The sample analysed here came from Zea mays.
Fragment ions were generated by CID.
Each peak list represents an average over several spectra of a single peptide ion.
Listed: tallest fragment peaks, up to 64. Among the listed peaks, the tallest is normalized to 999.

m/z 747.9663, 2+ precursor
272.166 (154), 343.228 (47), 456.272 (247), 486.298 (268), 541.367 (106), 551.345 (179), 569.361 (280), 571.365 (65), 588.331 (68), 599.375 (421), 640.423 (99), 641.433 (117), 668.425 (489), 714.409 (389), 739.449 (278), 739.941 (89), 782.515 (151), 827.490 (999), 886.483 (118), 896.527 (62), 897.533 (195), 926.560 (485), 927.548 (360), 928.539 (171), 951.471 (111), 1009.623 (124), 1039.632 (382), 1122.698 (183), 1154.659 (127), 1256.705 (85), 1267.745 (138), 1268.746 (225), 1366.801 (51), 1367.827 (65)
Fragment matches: 272.166 y2, 486.298 y4, 599.375 y5, 714.409 y6, 827.490 y7, 926.560 y8, 1039.632 y9, 1154.659 y10, 1267.745 y11, 1366.801 y12, 456.272 b4, 569.361 b5, 668.425 b6, 896.527 b8, 1009.623 b9, 1122.698 b10, 551.345 b5-H2O, 541.367 a5, 640.423 a6, 739.449 precursor-NH3++, 739.941 precursor-NH3++ isotope, 927.548 y8 isotope, 928.539 y8 2nd isotope, 1367.827 y12 isotope
Match: KVLDLVLDLLTPR
Assignment confidence: almost certain, 99%
PTMs: none; Calculated mass: 1493.9181 Da; Bonds covered: 11 of 12